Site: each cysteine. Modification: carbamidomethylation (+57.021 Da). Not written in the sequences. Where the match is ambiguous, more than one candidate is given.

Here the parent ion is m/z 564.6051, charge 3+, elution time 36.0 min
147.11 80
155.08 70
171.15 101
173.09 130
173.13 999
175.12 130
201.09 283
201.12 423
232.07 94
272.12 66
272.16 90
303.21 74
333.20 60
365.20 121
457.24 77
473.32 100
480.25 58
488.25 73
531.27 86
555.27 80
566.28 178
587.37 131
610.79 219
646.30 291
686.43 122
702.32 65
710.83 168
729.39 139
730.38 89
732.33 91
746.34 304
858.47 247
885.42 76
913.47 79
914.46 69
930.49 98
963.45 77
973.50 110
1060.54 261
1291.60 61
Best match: SLAEACSDGDVNAVRK
Est. probability: 99%
Mass error: -0.6 ppm
Bonds covered: 12 of 15
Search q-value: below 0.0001
Source protein: Ankyrin repeat and KH domain-containing protein 1 (ANKHD1, Q8IWZ3)
Location: 208-223
Residues whose order the peaks leave open: S1-L2, G9-D10, A13-V14
Peak annotations: a2 (173.13) | b2 (201.12) | y14^2 (746.34) | y12^2 (646.30) | int. AE (201.09) | y10 (1060.54) | y8 (858.47) | y11^2 (610.79) | y13^2 (710.83) | y5 (587.37) | int. AE-28 (173.09) | y6 (686.43) | y9 (973.50) | y4 (473.32) | int. AC (232.07) | b3 (272.16) | y1 (147.11) | y2 (303.21) | int. AEA (272.12) | y13-17^2 (702.32) | y12 (1291.60)

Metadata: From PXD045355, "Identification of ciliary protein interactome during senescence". Sample organism: Homo sapiens. Sample conditions: strain: RPTEC/TERT1; material: renal proximal tubular epithelial cells; genotype: APEX2 only; extract: streptavidin enrichment of biotinylated proteins. Proteolysis: trypsin. Tandem mass spectra were obtained on Q Exactive.